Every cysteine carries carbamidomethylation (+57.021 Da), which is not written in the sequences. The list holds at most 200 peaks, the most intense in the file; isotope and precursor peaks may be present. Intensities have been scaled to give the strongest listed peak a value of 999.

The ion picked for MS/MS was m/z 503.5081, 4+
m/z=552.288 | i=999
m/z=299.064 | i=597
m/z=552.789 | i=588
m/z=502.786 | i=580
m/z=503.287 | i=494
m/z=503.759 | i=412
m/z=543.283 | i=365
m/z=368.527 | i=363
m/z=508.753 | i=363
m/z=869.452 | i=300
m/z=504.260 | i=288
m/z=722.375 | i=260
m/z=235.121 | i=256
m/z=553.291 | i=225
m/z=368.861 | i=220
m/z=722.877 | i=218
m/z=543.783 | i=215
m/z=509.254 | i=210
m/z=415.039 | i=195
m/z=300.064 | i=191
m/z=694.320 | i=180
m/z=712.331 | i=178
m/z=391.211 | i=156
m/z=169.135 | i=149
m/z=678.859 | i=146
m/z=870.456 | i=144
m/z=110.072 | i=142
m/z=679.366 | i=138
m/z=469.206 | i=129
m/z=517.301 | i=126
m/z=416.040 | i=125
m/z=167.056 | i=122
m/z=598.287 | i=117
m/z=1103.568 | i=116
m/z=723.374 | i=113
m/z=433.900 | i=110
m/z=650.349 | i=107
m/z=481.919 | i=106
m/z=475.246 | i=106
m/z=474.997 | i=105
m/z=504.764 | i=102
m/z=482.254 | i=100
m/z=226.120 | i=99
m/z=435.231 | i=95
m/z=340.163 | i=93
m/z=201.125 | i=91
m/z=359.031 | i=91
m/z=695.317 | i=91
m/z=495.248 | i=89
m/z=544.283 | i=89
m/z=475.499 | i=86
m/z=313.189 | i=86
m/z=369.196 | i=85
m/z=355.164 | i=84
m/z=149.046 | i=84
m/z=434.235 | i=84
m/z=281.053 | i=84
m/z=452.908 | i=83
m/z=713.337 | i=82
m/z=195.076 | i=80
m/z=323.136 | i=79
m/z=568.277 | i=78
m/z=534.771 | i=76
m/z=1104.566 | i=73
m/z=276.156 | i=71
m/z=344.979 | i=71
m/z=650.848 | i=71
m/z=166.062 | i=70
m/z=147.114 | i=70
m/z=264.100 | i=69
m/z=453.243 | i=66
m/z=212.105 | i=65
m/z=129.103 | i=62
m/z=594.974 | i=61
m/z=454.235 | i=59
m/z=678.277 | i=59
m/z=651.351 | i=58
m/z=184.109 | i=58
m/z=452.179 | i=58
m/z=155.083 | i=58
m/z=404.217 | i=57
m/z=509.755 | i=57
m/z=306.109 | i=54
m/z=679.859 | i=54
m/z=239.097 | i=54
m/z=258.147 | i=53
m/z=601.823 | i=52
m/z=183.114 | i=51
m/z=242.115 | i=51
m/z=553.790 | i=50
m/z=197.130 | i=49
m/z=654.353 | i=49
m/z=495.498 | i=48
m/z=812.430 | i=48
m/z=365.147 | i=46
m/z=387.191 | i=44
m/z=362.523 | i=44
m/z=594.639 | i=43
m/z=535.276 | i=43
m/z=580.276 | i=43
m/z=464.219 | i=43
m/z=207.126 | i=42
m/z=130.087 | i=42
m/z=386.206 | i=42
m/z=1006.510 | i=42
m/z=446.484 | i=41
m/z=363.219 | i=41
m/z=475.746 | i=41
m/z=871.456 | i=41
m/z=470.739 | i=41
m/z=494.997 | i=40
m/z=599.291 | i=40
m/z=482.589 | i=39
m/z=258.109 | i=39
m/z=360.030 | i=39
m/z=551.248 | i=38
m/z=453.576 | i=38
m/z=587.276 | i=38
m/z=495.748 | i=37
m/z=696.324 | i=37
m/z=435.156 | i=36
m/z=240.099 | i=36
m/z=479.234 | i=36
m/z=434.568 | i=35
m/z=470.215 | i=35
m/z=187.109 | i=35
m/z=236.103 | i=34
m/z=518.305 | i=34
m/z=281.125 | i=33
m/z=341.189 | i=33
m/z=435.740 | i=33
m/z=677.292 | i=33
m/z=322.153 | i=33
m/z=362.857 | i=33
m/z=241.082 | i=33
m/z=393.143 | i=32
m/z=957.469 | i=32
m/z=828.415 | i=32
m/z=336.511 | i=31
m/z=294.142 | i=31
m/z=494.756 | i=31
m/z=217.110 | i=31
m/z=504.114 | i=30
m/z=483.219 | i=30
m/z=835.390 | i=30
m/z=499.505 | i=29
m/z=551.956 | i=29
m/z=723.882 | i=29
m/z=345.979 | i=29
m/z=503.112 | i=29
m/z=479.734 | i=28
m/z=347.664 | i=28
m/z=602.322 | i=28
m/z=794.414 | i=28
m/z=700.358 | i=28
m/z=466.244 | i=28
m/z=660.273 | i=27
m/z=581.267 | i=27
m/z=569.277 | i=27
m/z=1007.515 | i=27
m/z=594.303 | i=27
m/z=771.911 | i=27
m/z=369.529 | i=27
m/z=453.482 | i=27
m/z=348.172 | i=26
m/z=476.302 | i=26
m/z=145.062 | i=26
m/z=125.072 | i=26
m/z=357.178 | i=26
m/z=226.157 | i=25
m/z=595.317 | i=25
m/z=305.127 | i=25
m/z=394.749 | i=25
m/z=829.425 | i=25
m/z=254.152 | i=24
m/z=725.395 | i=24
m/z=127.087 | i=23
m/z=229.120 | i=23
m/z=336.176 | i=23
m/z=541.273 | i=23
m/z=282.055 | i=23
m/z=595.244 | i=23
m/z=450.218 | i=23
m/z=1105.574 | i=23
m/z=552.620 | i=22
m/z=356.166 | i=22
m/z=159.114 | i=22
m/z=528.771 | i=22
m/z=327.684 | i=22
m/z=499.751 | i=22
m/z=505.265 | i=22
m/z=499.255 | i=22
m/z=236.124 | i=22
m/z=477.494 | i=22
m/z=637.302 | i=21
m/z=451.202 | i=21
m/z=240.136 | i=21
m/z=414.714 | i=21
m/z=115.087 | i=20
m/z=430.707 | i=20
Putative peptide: NPQEVSGPVPHGSAHLQEK
Conf.: 99%
PTMs: none
Calculated mass: 2009.9919 Da
Protein: PiggyBac transposable element-derived protein 1 (PGBD1, Q96JS3)
Precursor neutral mass: 2010.003 Da
Labelled peaks: 110.07 = imm. H, 127.09 = internal GP-CO, 129.10 = y1-H2O, 130.09 = y1-NH3, 145.06 = internal SG, 147.11 = y1, 155.08 = internal GP, 159.11 = internal VS-CO, 169.14 = internal PV-CO, 184.11 = a2, 187.11 = internal VS, 195.08 = b2-NH3, 197.13 = internal PV, 201.13 = internal EV-CO, 207.13 = internal PH-CO, 212.11 = b2, 226.12 = internal PQ, 229.12 = internal EV, 235.12 = internal PH, 236.12 = internal PH M+1, 240.10 = internal QE-H2O, 242.12 = internal SGP, 254.15 = internal GPV, 258.11 = internal QE, 258.15 = y2-H2O, 276.16 = y2, 322.15 = b3-H2O, 323.14 = b3-NH3, 327.68 = y5++, 336.18 = y9+++, 340.16 = b3, 355.16 = internal PQE, 356.17 = internal PQE M+1, 357.18 = internal QEV, 368.53 = y10+++, 368.86 = y10+++ M+1, 369.20 = y10+++ M+2, 369.53 = y10+++ M+3, 386.21 = y3-H2O, 387.19 = y3-NH3, 391.21 = internal VPHG, 404.22 = y3, 433.90 = y12+++, 434.24 = y12+++ M+1, 434.57 = y12+++ M+2, 435.23 = y8++, 452.18 = b4-NH3, 452.91 = y13+++, 453.24 = y13+++ M+1, 453.58 = y13+++ M+2, 454.24 = internal PQEV, 469.21 = b4, 475.00 = y18++++, 475.25 = y18++++ M+1, 475.50 = y18++++ M+2, 475.75 = y18++++ M+3, 481.92 = y14+++, 482.25 = y14+++ M+1, 482.59 = y14+++ M+2, 494.76 = y9-H2O++, 495.25 = y9-NH3++, 495.75 = y9-NH3++ M+1, 499.26 = p-NH3++++, 499.51 = p-NH3++++ M+1, 499.75 = p-NH3++++ M+2, 517.30 = y4, 518.31 = y4 M+1, 543.28 = y10-H2O++, 543.78 = y10-H2O++ M+1, 544.28 = y10-H2O++ M+2, 551.25 = b5-NH3, 552.29 = y10++, 552.79 = y10++ M+1, 553.29 = y10++ M+2, 553.79 = y10++ M+3, 568.28 = b5, 569.28 = b5 M+1, 587.28 = internal PHGSAH, 598.29 = internal PQEVSG, 599.29 = internal PQEVSG M+1, 601.82 = y11++, 602.32 = y11++ M+1, 637.30 = b6-H2O, 650.35 = y12++, 650.85 = y12++ M+1, 651.35 = y12++ M+2, 678.86 = y13++, 679.37 = y13++ M+1, 694.32 = b7-H2O, 712.33 = b7, 713.34 = b7 M+1, 722.38 = y14++, 722.88 = y14++ M+1, 723.37 = y14++ M+2, 723.88 = y14++ M+3, 725.40 = y6, 771.91 = y15++, 794.41 = y7-H2O, 812.43 = y7, 869.45 = y8, 870.46 = y8 M+1, 871.46 = y8 M+2, 1006.51 = y9, 1007.52 = y9 M+1, 1103.57 = y10, 1104.57 = y10 M+1, 1105.57 = y10 M+2

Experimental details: Sample origin: Homo sapiens. Ions fragmented via HCD.